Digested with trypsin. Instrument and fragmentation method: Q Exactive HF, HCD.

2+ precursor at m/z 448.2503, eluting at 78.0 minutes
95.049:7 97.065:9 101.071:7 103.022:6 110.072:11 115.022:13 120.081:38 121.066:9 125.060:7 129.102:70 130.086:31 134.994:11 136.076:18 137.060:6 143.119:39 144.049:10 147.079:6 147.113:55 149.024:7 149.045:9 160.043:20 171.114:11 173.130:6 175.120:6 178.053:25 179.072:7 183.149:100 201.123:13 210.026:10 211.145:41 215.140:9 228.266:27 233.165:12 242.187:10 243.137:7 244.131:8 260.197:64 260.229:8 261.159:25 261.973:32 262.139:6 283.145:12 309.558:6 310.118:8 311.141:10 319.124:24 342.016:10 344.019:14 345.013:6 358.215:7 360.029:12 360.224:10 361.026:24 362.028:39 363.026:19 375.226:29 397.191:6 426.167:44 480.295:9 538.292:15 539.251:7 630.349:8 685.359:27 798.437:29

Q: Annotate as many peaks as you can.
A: 147.113: y1; 262.139: y2; 375.226: y3; 538.292: y4; 685.359: y5; 211.145: b2; 358.215: b3; 129.102: y1-H2O; 130.086: y1-NH3; 244.131: y2-H2O; 183.149: a2; 539.251: int. FYLD; 120.081: immonium F; 136.076: immonium Y

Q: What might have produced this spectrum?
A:
1. LPFYLDK 95%

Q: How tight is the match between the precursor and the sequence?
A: Calc. m/z 448.2498, error +1.1 ppm.